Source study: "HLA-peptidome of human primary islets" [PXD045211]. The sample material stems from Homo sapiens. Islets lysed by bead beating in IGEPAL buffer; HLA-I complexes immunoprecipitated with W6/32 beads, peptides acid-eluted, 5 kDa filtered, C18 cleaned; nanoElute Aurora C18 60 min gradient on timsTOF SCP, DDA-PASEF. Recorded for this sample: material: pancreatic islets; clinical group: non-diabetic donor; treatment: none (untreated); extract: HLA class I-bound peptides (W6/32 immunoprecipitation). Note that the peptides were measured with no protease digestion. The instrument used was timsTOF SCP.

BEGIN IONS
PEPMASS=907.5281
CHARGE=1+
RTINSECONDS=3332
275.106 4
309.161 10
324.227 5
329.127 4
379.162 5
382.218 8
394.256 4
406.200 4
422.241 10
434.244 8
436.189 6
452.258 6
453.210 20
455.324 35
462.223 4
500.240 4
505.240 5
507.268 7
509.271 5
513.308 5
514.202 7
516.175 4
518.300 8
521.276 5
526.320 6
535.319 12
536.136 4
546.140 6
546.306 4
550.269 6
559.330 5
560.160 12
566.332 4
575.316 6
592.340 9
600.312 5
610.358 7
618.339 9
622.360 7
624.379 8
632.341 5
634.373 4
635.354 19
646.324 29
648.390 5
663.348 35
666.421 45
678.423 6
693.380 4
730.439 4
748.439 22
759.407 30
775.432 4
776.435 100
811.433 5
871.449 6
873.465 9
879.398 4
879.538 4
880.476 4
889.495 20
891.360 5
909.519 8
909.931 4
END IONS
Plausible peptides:
- GPSPNPLIL (90%)
- THVDPILL (5%)
The evidence is split between these peptides.
Molecular formula: C42H70N10O12
Theoretical neutral mass: 906.5175 Da
Protein match: Mediator of RNA polymerase II transcription subunit 24 (MED24, O75448)
Position in protein: 53-61
Species: Homo sapiens
Neutral mass: 906.521 Da
Residues the ladder does not order: G1-S3, P4-N5
Annotated peaks (first sequence): {"y_4": 455.324, "y_6": 666.421, "b_5": 453.210, "b_6": 550.269, "b_7": 663.348, "b_8": 776.435, "b_5-NH3": 436.189, "b_7-NH3": 646.324, "b_8-NH3": 759.407, "a_7": 635.354, "a_8": 748.439, "int(PNP)": 309.161, "int(PLI)": 324.227, "int(PNPL)": 422.241, "int(PNPLI)": 535.319}